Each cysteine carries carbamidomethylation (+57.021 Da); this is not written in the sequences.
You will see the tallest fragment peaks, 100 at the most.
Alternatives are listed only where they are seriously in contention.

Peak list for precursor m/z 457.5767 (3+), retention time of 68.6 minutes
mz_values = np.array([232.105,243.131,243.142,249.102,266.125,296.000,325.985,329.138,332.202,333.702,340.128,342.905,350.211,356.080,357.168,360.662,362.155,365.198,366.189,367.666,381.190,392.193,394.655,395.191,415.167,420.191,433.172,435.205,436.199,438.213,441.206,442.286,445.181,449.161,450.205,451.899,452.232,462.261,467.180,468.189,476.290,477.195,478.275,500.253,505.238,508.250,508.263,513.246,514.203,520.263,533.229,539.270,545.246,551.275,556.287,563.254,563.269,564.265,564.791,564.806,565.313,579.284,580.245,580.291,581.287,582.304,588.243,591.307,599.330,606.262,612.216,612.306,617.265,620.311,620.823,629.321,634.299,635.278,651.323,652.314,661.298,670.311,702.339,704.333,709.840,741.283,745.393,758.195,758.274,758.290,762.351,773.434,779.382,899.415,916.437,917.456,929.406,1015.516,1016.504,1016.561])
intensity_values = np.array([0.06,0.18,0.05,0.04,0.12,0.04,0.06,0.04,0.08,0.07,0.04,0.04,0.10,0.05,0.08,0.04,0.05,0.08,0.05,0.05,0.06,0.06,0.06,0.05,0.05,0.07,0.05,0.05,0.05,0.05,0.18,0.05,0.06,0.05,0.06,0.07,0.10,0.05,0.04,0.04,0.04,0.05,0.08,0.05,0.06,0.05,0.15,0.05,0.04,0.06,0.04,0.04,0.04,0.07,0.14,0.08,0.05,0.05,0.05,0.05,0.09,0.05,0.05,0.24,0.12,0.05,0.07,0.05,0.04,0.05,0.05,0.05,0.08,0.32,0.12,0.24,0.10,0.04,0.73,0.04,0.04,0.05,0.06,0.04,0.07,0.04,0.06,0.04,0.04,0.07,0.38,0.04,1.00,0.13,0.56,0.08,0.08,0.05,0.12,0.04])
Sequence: LELVHQAQNYR (0.99)
Precursor error: -1.4 ppm; Share of listed intensity explained: 55%; Protein: Ribosomal protein eL8/eL30/eS12/Gadd45 domain-containing protein (BJG266_LOCUS42, A0A813YWD1); Precursor neutral mass: 1369.708 Da; Termini: one end was not made by the enzyme; Order taken from the database: N9-R11
Peak identities: b2 (243.13) | internal-HQ (266.13) | internal-VHQ (365.20) | y3-NH3 (435.21) | y7-NH3(2+) (450.21) | p-NH3(3+) (451.90) | y3 (452.23) | y8(2+) (508.26) | y9-NH3(2+) (556.29) | y4-NH3 (563.25) | y9(2+) (564.81) | y4 (580.29) | y10-H2O(2+) (620.31) | y10-NH3(2+) (620.82) | y10(2+) (629.32) | y5-NH3 (634.30) | y5 (651.32) | y6-NH3 (762.35) | b7-H2O (773.43) | y6 (779.38) | y7-NH3 (899.42) | y7 (916.44) | y8 (1015.52) | b9-NH3 (1016.50)

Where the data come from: The biological source of the sample is Adineta vaga. Conditions of this sample: material: whole animal soluble protein extract. Enzyme used for proteolysis: trypsin. Data acquired on timsTOF Pro.